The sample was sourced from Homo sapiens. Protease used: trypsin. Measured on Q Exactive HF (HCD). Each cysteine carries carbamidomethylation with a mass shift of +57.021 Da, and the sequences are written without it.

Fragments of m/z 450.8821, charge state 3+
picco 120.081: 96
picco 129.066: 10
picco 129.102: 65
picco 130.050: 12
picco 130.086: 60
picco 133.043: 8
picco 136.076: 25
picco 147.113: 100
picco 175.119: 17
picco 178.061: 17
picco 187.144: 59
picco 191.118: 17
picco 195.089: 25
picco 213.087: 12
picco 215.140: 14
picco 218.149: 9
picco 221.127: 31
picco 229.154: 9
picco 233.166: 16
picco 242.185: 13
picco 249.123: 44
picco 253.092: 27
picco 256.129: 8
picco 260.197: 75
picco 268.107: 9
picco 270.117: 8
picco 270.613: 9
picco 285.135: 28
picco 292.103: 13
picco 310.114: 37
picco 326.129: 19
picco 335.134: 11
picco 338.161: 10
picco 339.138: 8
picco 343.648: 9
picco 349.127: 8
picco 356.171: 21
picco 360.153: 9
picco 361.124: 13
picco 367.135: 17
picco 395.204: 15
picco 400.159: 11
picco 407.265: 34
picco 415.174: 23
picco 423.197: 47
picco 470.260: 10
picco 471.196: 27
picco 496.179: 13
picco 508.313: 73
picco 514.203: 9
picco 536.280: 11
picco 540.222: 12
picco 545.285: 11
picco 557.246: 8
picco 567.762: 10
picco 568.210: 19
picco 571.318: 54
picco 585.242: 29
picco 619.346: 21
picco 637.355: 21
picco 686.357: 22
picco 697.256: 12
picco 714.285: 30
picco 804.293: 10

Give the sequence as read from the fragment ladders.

The uncharged mass of the precursor at m/z 450.8821 (3+) is 1349.624 Da.

Reading the y ions from the C-terminus, with water plus a proton (19.018) as the start:
y1 147.113: +128.095 = K
y2 260.197: +113.084 = L/I
y3 407.265: +147.068 = F
y4 508.313: +101.048 = T
y5 637.355: +129.042 = E
Last y ion to whole peptide (MH+): 713.28 = a gap of unknown composition

b series, reading in from the N-terminus, initial value a proton (1.007):
b ion 356.171: +355.164 = a gap of unknown composition
b ion 471.196: +115.025 = D
b ion 585.242: +114.046 = N
b ion 714.285: +129.043 = E

The steps fix [355.164]DNEETFLK, where a mass stands for residues that they leave open. L is written for L/I.

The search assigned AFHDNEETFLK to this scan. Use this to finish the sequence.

Gap 355.164 -> AFH (355.164)
Peptide mass: 1349.625 Da (calculated).

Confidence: confident, 99%
Marked peaks:
120.081 F immonium
129.102 y1-18
130.086 y1-17
147.113 y1
191.118 a2
221.127 internal-TF-28
242.185 y2-18
249.123 internal-TF
253.092 internal-HD
260.197 y2
285.135 internal-FH
338.161 b3-18
356.171 b3
367.135 internal-HDN
400.159 internal-FHD
407.265 y3
471.196 b4
496.179 internal-HDNE
508.313 y4
514.203 internal-FHDN
557.246 a5
568.210 b5-17
585.242 b5
619.346 y5-18
637.355 y5
697.256 b6-17
714.285 b6